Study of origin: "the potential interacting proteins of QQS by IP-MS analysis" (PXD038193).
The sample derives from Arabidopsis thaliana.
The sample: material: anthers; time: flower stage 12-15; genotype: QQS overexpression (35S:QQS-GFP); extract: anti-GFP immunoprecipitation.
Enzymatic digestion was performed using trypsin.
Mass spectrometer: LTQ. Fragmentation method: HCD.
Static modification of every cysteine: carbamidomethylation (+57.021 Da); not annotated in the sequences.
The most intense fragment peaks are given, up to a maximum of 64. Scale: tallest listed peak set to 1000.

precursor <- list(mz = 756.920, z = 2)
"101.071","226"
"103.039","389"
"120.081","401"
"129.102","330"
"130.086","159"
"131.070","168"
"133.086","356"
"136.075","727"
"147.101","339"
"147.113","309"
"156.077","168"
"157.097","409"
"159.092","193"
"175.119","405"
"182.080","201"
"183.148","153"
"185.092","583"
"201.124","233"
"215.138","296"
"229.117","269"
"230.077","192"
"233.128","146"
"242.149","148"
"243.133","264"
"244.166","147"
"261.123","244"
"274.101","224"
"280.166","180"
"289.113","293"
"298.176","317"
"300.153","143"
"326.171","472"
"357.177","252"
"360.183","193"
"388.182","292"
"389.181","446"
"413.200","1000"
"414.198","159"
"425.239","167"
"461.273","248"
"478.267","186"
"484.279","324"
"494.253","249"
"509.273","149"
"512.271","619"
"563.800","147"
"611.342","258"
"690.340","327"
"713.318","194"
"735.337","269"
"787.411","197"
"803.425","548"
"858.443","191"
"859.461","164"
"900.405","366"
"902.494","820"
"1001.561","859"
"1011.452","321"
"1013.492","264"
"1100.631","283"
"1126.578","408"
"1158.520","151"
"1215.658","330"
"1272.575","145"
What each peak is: {"y1-H2O+": 129.102, "y1-NH3+": 130.086, "y1+": 147.113, "a2+": 157.097, "b2+": 185.092, "internal DTG": 274.101, "b3-H2O+": 280.166, "b3+": 298.176, "internal PLD": 326.171, "b4+": 413.200, "internal PLDV": 425.239, "y5+": 461.273, "a5+": 484.279, "b5+": 512.271, "b6+": 611.342, "y7+": 690.340, "y8+": 803.425, "y9+": 902.494, "y10+": 1001.561, "y11+": 1100.631, "y12+": 1215.658}
Best hit: SPLDVVVINDTGGVK
Match confidence: firm, 99%
Mods: none
Monoisotopic mass: 1511.8195 Da
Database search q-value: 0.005
Order not fixed by the main ion series: S1-P2, N9-D10, T11-V14